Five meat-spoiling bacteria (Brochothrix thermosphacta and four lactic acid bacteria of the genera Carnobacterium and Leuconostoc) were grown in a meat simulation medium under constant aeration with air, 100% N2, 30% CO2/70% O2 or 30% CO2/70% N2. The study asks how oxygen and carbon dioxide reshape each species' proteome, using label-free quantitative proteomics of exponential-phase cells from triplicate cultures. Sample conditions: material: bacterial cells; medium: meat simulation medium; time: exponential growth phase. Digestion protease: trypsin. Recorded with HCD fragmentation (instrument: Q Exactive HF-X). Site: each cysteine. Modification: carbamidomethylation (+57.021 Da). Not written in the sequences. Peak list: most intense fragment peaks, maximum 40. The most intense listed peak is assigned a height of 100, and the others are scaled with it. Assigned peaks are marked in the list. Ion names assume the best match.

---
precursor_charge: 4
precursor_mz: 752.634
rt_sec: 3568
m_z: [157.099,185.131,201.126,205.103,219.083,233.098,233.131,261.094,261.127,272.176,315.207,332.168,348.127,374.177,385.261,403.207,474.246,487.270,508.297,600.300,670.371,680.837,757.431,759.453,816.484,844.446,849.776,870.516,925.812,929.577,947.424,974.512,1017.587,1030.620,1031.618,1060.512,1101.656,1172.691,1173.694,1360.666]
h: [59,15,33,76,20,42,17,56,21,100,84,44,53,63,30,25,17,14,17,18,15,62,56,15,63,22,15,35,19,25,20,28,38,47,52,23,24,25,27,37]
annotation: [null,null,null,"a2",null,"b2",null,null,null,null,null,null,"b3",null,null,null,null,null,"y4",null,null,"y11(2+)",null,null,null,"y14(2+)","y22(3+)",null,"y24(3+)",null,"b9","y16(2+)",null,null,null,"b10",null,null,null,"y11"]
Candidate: TMDIGGDKELPYLTLPHEMNPFLGYR
ID confidence: high
Also possible: none
Molecular formula: C136H207N33O40S2; Bond coverage: 8 of 25; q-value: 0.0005; Observed mass: 3006.507 Da
Further peaks fit a co-eluting peptide: AIM[Oxidation]AATLGNLFIPR [z=2] - 185.13 [b2], 272.18 [y2], 332.17 [b3], 385.26 [y3], 403.21 [b4], 474.25 [b5], 816.48 [y7], 1030.62 [y9], 1101.66 [y10], 1172.69 [y11]